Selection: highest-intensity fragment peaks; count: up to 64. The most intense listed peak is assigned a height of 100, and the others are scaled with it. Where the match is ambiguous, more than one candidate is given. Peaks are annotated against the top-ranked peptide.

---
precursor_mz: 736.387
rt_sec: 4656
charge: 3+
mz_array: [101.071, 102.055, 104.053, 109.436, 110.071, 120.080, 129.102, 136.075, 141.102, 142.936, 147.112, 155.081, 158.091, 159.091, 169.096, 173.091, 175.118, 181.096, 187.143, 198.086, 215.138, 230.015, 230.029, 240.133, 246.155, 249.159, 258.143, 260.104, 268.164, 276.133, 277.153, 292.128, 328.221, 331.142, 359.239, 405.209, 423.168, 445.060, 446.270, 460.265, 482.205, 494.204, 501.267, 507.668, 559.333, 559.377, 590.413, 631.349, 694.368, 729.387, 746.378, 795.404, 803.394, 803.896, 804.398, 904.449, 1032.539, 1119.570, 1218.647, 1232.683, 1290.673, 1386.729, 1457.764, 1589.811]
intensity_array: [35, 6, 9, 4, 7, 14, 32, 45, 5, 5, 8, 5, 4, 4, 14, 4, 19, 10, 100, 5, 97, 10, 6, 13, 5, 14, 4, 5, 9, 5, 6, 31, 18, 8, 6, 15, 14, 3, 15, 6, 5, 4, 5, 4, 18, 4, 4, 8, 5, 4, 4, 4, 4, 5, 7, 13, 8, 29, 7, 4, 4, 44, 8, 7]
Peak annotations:
  175.12 y1 +R
  460.27 y3 +WV
  559.33 y4 +V
  803.39 y6 +ED
  904.45 y7 +T
  1032.54 y8 +K
  1119.57 y9 +S
  1218.65 y10 +V
  1386.73 y12 +PA
  1457.76 y13 +A
  729.39 y13 2+
  215.14 b2 +TL
  328.22 b3 +I
  158.09 y1-NH3
  804.40 b7-NH3
  694.37 b13-NH3 2+
  187.14 a2
  141.10 int(AP-CO)
  169.10 int(AP)
  240.13 int(APA)
  249.16 int(IY-CO)
  258.14 int(AVS)
  260.10 int(QM)
  268.16 int(PAV)
  277.15 int(IY)
  292.13 int(YQ)
  331.14 int(QMA)
  405.21 int(IYQ)
  423.17 int(YQM)
  494.20 int(YQMA)
  101.07 imm Q
  102.06 imm E
  104.05 imm M
  136.08 imm Y
  159.09 imm W
Matches:
#1 TLIYQMAPAVSKTEDVWVR - 0.99
Modifications: none
Formula: C100H159N25O29S
Theoretical neutral mass: 2206.1456 Da
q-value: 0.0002
Source protein: Adenomatous polyposis coli protein (APC, P25054)
Location: 2642-2660
Precursor neutral mass: 2206.139 Da

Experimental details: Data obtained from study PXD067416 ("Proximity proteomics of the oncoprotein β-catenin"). organism=Homo sapiens. Conditions of this sample: strain: HEK293T; material: cells, streptavidin pull-down of biotinylated proteins; treatment: biotin; dose: 500 µM biotin; time: 0.5 h biotin labelling; medium: DMEM with 10% fetal bovine serum. The peptides result from digestion with trypsin. Spectra were acquired by HCD fragmentation; the instrument was LTQ Orbitrap Velos.